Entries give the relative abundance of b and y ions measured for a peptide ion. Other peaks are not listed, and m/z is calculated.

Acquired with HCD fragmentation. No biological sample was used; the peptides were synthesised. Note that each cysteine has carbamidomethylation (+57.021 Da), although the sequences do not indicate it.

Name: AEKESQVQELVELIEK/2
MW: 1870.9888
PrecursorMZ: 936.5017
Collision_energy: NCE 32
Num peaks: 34
147.1128 41 y1+
201.0870 21 b2+
276.1554 92 y2+
329.1819 26 b3+
389.2395 63 y3+
458.2245 87 b4+
502.3235 62 y4+
515.2460 14 b9++
545.2566 25 b5+
571.7880 22 b10++
621.3223 21 b11++
631.3661 68 y5+
673.3151 36 b6+
685.8436 21 b12++
730.4345 40 y6+
742.3856 12 b13++
772.3835 44 b7+
836.4618 100 y14++
843.5186 34 y7+
900.4421 22 b8+
900.9831 7 y15++
972.5612 36 y8+
1029.4847 22 b9+
1100.6198 76 y9+
1142.5688 25 b10+
1199.6882 63 y10+
1241.6372 21 b11+
1327.7467 22 y11+
1370.6798 37 b12+
1414.7788 62 y12+
1483.7639 26 b13+
1543.8214 44 y13+
1596.8479 11 b14+
1671.9164 8 y14+

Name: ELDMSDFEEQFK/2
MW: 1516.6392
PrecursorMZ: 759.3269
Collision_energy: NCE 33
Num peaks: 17
147.1128 17 y1+
243.1339 16 b2+
294.1812 32 y2+
358.1609 40 b3+
414.2003 2 y6++
422.2398 24 y3+
489.2014 2 b4+
551.2824 36 y4+
576.2334 1 b5+
680.3250 31 y5+
691.2603 2 b6+
827.3934 45 y6+
838.3287 2 b7+
942.4203 51 y7+
1029.4524 100 y8+
1160.4928 29 y9+
1275.5198 52 y10+

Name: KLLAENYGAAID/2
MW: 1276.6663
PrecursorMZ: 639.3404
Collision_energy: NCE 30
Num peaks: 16
134.0448 3 y1+
242.1863 1 b2+
247.1288 32 y2+
318.1660 2 y3+
355.2704 4 b3+
416.7318 3 b7++
426.3075 4 b4+
445.2425 12 b8++
480.7611 12 b9++
516.2797 3 b10++
555.3501 4 b5+
669.3930 4 b6+
832.4564 5 b7+
889.4778 18 b8+
960.5149 46 b9+
1031.5520 100 b10+

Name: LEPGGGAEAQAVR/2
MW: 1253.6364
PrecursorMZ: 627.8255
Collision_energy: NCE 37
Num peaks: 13
175.1190 11 y1+
243.1339 8 b2+
274.1874 3 y2+
345.2245 7 y3+
473.2831 8 y4+
506.7621 53 y11++
544.3202 26 y5+
673.3628 21 y6+
744.3999 10 y7+
801.4213 14 y8+
858.4428 39 y9+
915.4643 100 y10+
1012.5170 37 y11+

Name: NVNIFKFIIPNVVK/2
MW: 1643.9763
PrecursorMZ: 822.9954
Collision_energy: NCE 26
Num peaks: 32
147.1128 19 y1+
214.1186 35 b2+
246.1812 32 y2+
328.1616 53 b3+
345.2496 6 y3+
441.2456 55 b4+
459.2926 3 y4+
529.3420 3 y9++
556.3453 100 y5+
588.3140 21 b5+
593.8528 2 b10++
602.8763 5 y10++
650.8743 9 b11++
659.4183 6 y11++
669.4294 29 y6+
700.4084 23 b12++
716.4398 66 y12++
749.9427 4 b13++
765.9739 8 y13++
782.5134 24 y7+
863.4774 19 b7+
929.5818 58 y8+
976.5615 25 b8+
1057.6769 33 y9+
1089.6455 64 b9+
1186.6982 3 b10+
1204.7452 53 y10+
1300.7412 6 b11+
1317.8293 8 y11+
1399.8097 10 b12+
1431.8722 10 y12+
1498.8781 7 b13+

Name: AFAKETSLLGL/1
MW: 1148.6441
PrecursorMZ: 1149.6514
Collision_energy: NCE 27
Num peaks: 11
219.1128 2 b2+
290.1499 4 b3+
418.2449 9 b4+
547.2875 22 b5+
648.3351 22 b6+
735.3672 16 b7+
848.4512 57 b8+
860.5088 8 y8+
931.5459 5 y9+
961.5353 100 b9+
1018.5568 26 b10+

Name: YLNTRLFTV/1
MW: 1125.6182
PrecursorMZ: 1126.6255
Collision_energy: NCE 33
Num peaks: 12
219.1339 5 y2+
277.1547 27 b2+
391.1976 25 b3+
492.2453 14 b4+
635.3875 16 y5+
648.3464 100 b5+
736.4352 22 y6+
761.4304 13 b6+
850.4781 11 y7+
908.4988 18 b7+
963.5622 6 y8+
1009.5466 27 b8+

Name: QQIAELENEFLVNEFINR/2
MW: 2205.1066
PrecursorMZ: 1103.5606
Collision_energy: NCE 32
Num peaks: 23
175.1190 16 y1+
257.1244 77 b2+
289.1619 33 y2+
370.2085 35 b3+
402.2459 23 y3+
441.2456 11 b4+
549.3143 38 y4+
570.2882 22 b5+
678.3569 18 y5+
683.3723 9 b6+
792.3999 100 y6+
812.4149 8 b7+
891.4683 59 y7+
1004.5524 51 y8+
1055.5004 3 b9+
1151.6207 46 y9+
1202.5688 2 b10+
1280.6633 19 y10+
1394.7063 43 y11+
1523.7489 35 y12+
1636.8330 18 y13+
1765.8755 7 y14+
1836.9126 8 y15+

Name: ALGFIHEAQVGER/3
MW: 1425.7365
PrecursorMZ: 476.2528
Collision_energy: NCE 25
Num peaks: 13
185.1284 11 b2+
242.1499 1 b3+
361.1830 4 y3+
460.2514 3 y4+
463.2279 14 y8++
519.7700 7 y9++
588.3100 2 y5+
593.3042 4 y10++
621.8149 100 y11++
659.3471 5 y6+
678.3569 8 y12++
788.3897 6 y7+
925.4486 4 y8+

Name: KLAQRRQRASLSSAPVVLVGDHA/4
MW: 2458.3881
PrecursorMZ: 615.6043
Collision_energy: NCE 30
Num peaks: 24
227.1139 21 y2+
306.1610 2 y6++
342.1408 5 y3+
355.6952 3 y7++
399.1623 34 y4+
453.7558 21 y9++
494.9586 9 b13+++
498.2307 49 y5+
518.6376 50 b14+++
550.9885 43 b15+++
584.0114 63 b16+++
611.3148 53 y6+
617.0341 39 b17+++
654.7288 14 b18+++
687.7516 2 b19+++
710.3832 43 y7+
741.9342 6 b13++
745.1011 7 b21+++
777.4528 100 b14++
809.4516 11 y8+
875.5134 55 b16++
906.5043 8 y9+
925.0475 25 b17++
981.5896 5 b18++

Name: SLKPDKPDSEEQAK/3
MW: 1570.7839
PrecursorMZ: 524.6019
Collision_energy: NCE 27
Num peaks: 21
147.1128 4 y1+
201.1234 6 b2+
218.1499 3 y2+
329.2183 2 b3+
346.2085 2 y3+
441.2400 10 b8++
452.2064 18 y8++
475.2511 2 y4+
516.2538 8 y9++
541.2980 1 b5+
573.7673 2 y10++
604.2937 2 y5+
613.7986 6 b11++
622.2937 100 y11++
669.3930 3 b6+
677.8279 4 b12++
686.3412 32 y12++
691.3257 9 y6+
713.3464 3 b13++
806.3527 3 y7+
903.4054 11 y8+